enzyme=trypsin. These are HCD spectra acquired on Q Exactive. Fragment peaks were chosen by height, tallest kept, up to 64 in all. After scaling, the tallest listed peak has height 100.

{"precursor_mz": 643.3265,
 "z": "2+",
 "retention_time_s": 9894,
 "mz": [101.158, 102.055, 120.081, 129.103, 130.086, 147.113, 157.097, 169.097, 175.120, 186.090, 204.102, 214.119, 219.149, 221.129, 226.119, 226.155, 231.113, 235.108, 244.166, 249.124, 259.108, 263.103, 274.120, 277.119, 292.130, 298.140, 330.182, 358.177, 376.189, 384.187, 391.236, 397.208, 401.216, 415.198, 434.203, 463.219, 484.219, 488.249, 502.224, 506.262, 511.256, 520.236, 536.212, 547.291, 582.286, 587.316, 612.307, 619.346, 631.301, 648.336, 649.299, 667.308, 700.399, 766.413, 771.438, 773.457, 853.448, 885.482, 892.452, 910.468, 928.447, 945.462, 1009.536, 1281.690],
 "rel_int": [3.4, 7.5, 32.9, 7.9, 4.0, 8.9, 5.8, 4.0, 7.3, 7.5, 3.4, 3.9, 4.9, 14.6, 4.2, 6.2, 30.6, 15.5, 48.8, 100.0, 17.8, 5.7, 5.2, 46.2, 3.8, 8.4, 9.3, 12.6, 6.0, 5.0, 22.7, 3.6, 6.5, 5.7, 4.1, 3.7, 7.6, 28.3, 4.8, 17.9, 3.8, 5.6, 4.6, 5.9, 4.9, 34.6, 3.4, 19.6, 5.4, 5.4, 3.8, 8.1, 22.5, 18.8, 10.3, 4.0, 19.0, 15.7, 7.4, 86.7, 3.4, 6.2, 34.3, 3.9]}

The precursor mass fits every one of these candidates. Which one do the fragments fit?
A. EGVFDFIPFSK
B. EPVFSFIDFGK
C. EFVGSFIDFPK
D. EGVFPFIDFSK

It's C: EFVGSFIDFPK. A count of matched b and y ions gives 2 for A, 1 for B, 13 for C and 2 for D.

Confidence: secure
Ion assignments:
a(1)	102.055
immonium F	120.081
y(1)-H2O	129.103
y(1)-NH3	130.086
y(1)	147.113
internal VG	157.097
y(2)-H2O	226.155
internal SF	235.108
y(2)	244.166
a(2)	249.124
b(2)-H2O	259.108
internal DF	263.103
internal GSF-H2O	274.120
b(2)	277.119
internal GSF	292.130
b(3)-H2O	358.177
b(3)	376.189
y(3)	391.236
b(4)-H2O	415.198
internal SFID	463.219
y(4)-H2O	488.249
y(4)	506.262
b(5)	520.236
y(5)	619.346
b(6)-H2O	649.299
b(6)	667.308
y(6)	766.413
y(7)	853.448
y(8)-H2O	892.452
y(8)	910.468
y(9)	1009.536